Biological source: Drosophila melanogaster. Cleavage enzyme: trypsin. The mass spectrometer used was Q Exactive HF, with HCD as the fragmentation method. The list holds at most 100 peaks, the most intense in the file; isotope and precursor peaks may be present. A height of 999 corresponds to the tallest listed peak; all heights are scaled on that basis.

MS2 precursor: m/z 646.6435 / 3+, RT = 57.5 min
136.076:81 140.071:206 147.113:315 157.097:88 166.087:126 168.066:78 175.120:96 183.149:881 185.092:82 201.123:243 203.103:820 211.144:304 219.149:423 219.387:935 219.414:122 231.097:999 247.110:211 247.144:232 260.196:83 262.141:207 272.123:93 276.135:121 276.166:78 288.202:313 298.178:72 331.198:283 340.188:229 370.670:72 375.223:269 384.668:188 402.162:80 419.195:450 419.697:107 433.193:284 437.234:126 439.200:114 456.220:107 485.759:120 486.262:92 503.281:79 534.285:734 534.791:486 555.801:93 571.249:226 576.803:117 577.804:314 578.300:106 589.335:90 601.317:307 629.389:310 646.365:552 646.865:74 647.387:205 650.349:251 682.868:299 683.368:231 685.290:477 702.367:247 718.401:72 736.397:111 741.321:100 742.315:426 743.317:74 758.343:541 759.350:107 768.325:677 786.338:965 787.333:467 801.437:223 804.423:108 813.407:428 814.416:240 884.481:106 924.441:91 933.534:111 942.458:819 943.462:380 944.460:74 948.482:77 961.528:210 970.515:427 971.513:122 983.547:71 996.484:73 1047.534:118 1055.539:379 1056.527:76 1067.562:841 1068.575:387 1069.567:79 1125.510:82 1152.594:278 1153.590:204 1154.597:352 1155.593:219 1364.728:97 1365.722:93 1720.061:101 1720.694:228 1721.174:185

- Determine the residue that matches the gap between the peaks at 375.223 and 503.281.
  The peaks are 128.058 apart, matching glutamine (Q) with residue mass 128.059.

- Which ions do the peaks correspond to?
  147.113 y1, 262.141 y2, 375.223 y3, 503.281 y4, 650.349 y5, 813.407 y6, 942.458 y7, 1055.539 y8, 1152.594 y9, 576.803 y9++, 456.220 b4, 571.249 b5, 685.290 b7, 786.338 b8, 996.484 b10, 1125.510 b11, 924.441 y7-H2O, 439.200 b4-NH3, 768.325 b8-H2O, 384.668 b8-H2O++, 433.193 b9-H2O++, 758.343 a8, 340.188 internal-PIE, 136.076 imm. Y, 759.350 a8 isotope, 814.416 y6 isotope, 943.462 y7 isotope, 944.460 y7 2nd isotope, 1153.590 y9 isotope

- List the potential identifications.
  RPSDDGGTPIEYFQIDK
ID confidence: probable
Likely also present: TEVGDAPISPPHFTAELR [z=3] - 175.120 y1, 231.097 b2, 288.202 y2, 589.335 y5, 736.397 y6, 970.515 y8, 1067.562 y9, 1154.597 y10, 1364.728 y12